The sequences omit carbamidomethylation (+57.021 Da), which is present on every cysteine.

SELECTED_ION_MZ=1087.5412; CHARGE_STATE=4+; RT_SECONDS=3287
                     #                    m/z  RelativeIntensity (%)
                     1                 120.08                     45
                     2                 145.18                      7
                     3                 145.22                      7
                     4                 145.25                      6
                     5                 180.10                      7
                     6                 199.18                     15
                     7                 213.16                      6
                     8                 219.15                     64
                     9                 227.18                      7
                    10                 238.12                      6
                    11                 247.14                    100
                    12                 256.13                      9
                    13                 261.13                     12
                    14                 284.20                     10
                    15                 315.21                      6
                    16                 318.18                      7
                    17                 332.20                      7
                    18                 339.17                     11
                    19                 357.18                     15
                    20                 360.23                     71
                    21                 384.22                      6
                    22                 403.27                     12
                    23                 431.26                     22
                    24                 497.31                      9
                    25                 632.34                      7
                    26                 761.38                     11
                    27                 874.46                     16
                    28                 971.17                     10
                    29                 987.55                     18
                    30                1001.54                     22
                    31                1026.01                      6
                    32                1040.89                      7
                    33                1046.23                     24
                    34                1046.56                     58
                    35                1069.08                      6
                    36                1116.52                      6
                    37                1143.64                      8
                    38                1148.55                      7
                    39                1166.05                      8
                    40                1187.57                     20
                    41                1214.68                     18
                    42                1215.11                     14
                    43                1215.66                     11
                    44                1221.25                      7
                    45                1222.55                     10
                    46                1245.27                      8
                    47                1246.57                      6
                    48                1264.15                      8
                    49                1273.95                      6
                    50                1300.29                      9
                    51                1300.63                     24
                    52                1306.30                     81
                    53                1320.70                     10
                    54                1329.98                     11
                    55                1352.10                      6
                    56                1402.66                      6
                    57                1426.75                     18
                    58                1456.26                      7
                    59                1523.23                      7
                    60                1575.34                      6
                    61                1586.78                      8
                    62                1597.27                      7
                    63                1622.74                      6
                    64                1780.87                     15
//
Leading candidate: FVLAPSATPAEAFIQHDETRDHVEVCPDAGVIIEELSQR
Match confidence: very likely, 90%
Precursor mass error: +1.8 ppm
Bond coverage: 17 of 38
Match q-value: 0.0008
Measured neutral mass: 4346.136 Da
Order not shown by the fragments: F1-V2, S6-A7, P9-F13, I14-Q15, H16-D21, H22-V25, P27-D28, G30-V31, E35-R39
Annotated peaks: 247.14 is b2, 1306.30 is y35+++, 360.23 is b3, 219.15 is a2, 120.08 is F immonium, 431.26 is b4, 1187.57 is y31+++, 1426.75 is y13, 1214.68 is y11, 987.55 is y8, 874.46 is y7, 1780.87 is y31++, 357.18 is PSAT internal, 199.18 is II-CO internal, 403.27 is a4, 761.38 is y6, 1329.98 is y36+++, 284.20 is VLA internal, 256.13 is APS internal, 1143.64 is y10, 1586.78 is y14, 227.18 is II internal, 632.34 is y5, 332.20 is AFI internal, 1523.23 is y26++, 1221.25 is y32+++, 1402.66 is y24++, 238.12 is APS-H2O internal, 213.16 is VL internal, 1026.01 is y18++, 1622.74 is b30-NH3++, 1273.95 is y34+++

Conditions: The sample was sourced from Homo sapiens. Recorded for this sample: material: right atrium biopsy; clinical group: mitral valve regurgitation; fraction: 8. The protease here was trypsin. Fragmentation: HCD; instrument: Q Exactive.